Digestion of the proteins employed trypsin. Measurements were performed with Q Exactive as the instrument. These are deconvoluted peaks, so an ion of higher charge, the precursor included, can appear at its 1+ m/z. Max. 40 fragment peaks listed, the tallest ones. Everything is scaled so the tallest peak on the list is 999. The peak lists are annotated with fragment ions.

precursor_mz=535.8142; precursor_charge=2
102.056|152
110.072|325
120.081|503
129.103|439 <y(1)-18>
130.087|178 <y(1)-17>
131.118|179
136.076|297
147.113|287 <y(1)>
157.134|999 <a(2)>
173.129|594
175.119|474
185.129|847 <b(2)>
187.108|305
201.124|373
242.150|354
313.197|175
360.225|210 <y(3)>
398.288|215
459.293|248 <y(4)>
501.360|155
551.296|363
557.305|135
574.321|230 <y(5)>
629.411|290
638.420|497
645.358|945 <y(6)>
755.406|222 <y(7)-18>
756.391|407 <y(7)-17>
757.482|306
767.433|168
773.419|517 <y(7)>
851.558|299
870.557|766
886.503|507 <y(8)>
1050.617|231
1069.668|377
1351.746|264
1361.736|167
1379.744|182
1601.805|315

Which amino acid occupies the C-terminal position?
Lysine, written K.

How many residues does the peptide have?
It contains 10 residues.

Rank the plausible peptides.
ALLQADVNVK 99%

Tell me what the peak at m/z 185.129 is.
For m/z 185.129, the assignment is b(2): the first 2 residues (AL), charge 1+.